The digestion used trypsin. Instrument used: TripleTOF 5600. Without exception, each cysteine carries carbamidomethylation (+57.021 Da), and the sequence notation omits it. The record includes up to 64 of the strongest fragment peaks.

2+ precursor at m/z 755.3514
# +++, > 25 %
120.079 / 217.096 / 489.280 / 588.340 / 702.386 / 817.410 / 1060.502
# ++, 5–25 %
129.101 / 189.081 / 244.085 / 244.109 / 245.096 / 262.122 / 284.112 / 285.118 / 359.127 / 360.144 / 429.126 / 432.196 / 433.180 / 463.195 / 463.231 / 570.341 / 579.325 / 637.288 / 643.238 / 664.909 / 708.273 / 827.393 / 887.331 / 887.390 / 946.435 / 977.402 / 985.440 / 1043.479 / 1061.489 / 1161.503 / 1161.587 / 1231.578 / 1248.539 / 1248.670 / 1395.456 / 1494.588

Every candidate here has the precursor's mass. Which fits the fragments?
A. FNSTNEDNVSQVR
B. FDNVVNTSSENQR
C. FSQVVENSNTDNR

The answer is FNSTNEDNVSQVR, option A.

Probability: 99%
Fragment assignments:
m/z 120.079: F immonium
m/z 244.109: b2-H2O
m/z 245.096: b2-NH3
m/z 262.122: b2
m/z 432.196: b4-H2O
m/z 433.180: b4-NH3
m/z 489.280: y4
m/z 570.341: y5-H2O
m/z 588.340: y5
m/z 702.386: y6
m/z 817.410: y7
m/z 1043.479: y9-NH3
m/z 1060.502: y9
m/z 1231.578: y11-NH3